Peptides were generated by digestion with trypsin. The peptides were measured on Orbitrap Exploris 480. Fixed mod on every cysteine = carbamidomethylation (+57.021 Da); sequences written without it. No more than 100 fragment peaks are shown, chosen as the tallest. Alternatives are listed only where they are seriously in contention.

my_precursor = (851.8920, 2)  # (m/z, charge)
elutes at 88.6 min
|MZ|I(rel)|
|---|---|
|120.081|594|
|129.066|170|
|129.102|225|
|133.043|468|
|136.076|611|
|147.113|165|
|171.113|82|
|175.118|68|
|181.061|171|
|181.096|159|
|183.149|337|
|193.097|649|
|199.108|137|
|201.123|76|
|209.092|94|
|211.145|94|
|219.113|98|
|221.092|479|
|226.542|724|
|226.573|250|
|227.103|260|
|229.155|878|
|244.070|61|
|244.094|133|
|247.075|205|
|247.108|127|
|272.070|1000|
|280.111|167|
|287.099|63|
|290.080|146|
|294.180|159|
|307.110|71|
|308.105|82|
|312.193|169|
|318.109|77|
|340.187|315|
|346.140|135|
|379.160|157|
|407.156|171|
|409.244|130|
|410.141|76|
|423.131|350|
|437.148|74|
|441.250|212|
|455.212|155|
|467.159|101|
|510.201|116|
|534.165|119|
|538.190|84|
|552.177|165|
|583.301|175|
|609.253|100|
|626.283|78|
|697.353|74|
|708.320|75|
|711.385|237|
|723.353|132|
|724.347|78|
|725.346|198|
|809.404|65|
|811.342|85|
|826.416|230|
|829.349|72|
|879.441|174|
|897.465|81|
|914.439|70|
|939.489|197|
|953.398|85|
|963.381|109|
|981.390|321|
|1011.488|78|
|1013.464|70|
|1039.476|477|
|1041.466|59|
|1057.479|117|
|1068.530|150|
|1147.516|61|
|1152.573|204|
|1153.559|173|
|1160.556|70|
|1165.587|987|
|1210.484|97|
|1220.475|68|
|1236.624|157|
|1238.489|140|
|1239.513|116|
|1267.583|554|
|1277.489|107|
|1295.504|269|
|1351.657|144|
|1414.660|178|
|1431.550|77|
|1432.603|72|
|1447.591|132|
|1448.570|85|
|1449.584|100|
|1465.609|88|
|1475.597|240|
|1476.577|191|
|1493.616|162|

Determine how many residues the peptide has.
Peptide length = 15 residues.

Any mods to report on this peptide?
Negative.

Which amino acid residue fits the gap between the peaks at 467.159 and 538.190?
A residue mass of 71.037, that of alanine (A), matches the observed gap of 71.031.

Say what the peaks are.
y1 +K = 147.113, y2 +F = 294.180, y3 +F = 441.250, y6 +GNV = 711.385, y7 +D = 826.416, y8 +I = 939.489, y9 +E = 1068.530, y10 +P = 1165.587, y10 2+ = 583.301, y11 +A = 1236.624, y12 +D = 1351.657, b2 +GY = 221.092, b4 +MD = 467.159, b5 +A = 538.190, y1-H2O = 129.102, a2 = 193.097, a5 = 510.201, int DGN = 287.099, int MDA = 318.109, int PEI = 340.187, int YMD = 410.141, int PEID = 455.212, Imm-F = 120.081, Imm-Y = 136.076

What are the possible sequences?
GYMDAPEIDGNVFFK, 0.99

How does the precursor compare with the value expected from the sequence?
Theory gives m/z 851.8927; the error is then -0.8 ppm.

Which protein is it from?
Ribosomal protein uS12 methylthiotransferase RimO (rimO, H9UDW7), residues 392 to 406.